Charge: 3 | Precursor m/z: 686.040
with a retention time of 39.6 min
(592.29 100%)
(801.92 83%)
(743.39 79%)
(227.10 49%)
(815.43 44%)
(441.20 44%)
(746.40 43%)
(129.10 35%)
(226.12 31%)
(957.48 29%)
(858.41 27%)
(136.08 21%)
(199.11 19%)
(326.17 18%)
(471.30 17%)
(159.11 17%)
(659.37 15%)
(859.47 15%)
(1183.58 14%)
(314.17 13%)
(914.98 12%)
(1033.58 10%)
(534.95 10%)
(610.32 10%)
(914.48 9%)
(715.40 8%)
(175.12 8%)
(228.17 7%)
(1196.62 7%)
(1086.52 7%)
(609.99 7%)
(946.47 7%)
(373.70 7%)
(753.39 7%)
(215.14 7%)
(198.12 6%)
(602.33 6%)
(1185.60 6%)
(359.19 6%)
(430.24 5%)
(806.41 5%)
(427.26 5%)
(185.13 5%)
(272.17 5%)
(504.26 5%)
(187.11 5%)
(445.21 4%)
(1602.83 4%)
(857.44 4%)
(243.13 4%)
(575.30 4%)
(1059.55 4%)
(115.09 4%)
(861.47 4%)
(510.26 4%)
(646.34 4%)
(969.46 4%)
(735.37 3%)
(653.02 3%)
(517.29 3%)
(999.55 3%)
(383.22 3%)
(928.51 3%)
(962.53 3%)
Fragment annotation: 801.92 y15++ | 746.40 y7+ | 136.08 imm(Y) | 471.30 y4+ | 659.37 y6+ | 914.98 y17++ isotope | 1033.58 b10+ | 610.32 y17+++ isotope | 914.48 y17++ | 175.12 y1+ | 228.17 b2+ | 1196.62 b11+ | 609.99 y17+++ | 373.70 y7++ | 753.39 y14++ | 430.24 y8++ | 1602.83 y15+ | 857.44 y16-NH3++ | 510.26 int PPLSD | 517.29 b10++ | 962.53 b9+
Possible identities:
1. VKPQPPLSDAYLSGMPAKR with an M+1 precursor | 0.90
Theoretical neutral mass: 2054.0983 Da; Explained intensity: 30%; Bonds covered: 10 of 18; Taxon: Homo sapiens; Measured neutral mass: 2055.098 Da (M+1 peak); Order not fixed by the main ion series: V1-K2, P3-Q4, P6-D9, G14-M15, P16-K18

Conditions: The sample is from Homo sapiens. Enzymatic digestion was performed using trypsin. Frag. method: HCD.